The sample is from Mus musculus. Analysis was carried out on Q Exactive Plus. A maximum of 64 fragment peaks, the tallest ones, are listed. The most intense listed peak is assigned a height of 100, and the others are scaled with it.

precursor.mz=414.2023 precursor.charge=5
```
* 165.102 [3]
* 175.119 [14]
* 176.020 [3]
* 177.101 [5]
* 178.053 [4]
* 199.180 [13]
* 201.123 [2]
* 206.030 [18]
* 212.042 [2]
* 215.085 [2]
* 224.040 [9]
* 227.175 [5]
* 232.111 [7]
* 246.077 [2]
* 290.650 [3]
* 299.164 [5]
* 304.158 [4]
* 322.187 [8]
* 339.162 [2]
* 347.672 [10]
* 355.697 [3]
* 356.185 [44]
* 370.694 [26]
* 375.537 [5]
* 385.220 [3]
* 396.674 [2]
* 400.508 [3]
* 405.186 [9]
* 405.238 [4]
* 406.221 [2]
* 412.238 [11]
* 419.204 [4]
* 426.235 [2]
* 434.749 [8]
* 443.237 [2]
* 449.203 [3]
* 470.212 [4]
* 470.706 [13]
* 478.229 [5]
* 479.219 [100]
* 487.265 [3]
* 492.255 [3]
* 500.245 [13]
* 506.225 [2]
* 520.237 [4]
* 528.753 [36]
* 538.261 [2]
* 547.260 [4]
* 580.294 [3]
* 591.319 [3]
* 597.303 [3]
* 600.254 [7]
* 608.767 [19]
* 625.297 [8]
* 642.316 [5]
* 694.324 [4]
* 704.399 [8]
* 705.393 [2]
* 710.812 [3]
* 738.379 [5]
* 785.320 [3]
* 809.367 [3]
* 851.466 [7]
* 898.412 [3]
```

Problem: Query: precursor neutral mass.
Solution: 2065.975 Da, calculated as (m/z − 1.00728) × 5.

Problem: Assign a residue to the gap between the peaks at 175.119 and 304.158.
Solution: Observed difference: 129.039. Matching residue: glutamate (E). Residue mass: 129.043.

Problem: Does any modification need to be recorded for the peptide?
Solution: Yes, as follows: carbamidomethylation on C8.

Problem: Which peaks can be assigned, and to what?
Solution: y1+ = 175.119, y2+ = 304.158, y4++ = 299.164, y5++ = 356.185, y7++ = 479.219, y8++ = 528.753, y9++ = 608.767, y11++ = 710.812, b2+ = 227.175, b6+ = 704.399, b7+ = 851.466, b7++ = 426.235, y3-NH3+ = 443.237, y4-NH3+ = 580.294, y4-NH3++ = 290.650, y5-NH3++ = 347.672, y6-NH3+ = 809.367, y6-NH3++ = 405.186, y7-H2O++ = 470.212, y7-NH3++ = 470.706, y8-NH3++ = 520.237, y9-NH3++ = 600.254, a2+ = 199.180, internal KEYG = 478.229, b6+ 13C = 705.393

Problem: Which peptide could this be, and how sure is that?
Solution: {"LLKEYGFC[Carbamidomethyl]VMDNHRER": "99%"}

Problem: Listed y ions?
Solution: y1, y2, y4, y5, y7, y8, y9 and y11.